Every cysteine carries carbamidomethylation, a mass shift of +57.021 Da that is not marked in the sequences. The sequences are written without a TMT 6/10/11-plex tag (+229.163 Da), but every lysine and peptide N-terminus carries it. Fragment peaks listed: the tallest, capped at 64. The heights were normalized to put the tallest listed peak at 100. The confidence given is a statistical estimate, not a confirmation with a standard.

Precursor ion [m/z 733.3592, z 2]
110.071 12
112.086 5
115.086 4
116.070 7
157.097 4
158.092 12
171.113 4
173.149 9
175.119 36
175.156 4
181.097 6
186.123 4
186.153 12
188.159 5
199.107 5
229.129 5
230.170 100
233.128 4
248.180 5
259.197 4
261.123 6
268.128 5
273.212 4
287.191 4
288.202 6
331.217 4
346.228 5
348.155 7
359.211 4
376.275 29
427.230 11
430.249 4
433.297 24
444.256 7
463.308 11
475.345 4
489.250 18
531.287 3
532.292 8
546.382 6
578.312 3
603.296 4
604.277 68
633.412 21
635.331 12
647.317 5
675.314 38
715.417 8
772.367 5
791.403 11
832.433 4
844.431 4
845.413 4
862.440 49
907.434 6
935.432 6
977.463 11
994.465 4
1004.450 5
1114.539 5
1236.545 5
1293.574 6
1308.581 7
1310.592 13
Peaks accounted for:
y1: 175.119
y4: 444.256
y5: 531.287
y7: 791.403
y8: 862.440
y9: 977.463
b1: 287.191
b3: 489.250
b4: 604.277
b5: 675.314
b6: 772.367
b7: 935.432
y1-17: 158.092
y2-17: 229.129
y4-17: 427.230
y8-18: 844.431
y8-17: 845.413
b8-18: 1004.450
a1: 259.197
a2: 346.228
a5: 647.317
a7: 907.434
internal-PT-28: 171.113
internal-PT-18: 181.097
internal-PT: 199.107
internal-PY-28: 233.128
internal-PY: 261.123
internal-PYS: 348.155
imm. R-17: 112.086
cleaved tag: 230.170
Candidate peptides:
  GSDDAPYSPTAR (99%)
PTMs: only the fixed ones | Error: -0.6 ppm | Intensity explained: 63% | Protein: Lysine-specific demethylase PHF2 (PHF2, O75151) | Taxon: Homo sapiens | Neutral mass: 1464.704 Da

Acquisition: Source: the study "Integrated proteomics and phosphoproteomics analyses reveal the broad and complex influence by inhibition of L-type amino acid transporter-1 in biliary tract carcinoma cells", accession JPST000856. Organism of origin: Homo sapiens. Sample details: strain: KKU-055; material: biliary tract cancer cells; extract: whole proteome. Proteolysis was carried out with trypsin. Measurements were performed with Q Exactive as the instrument.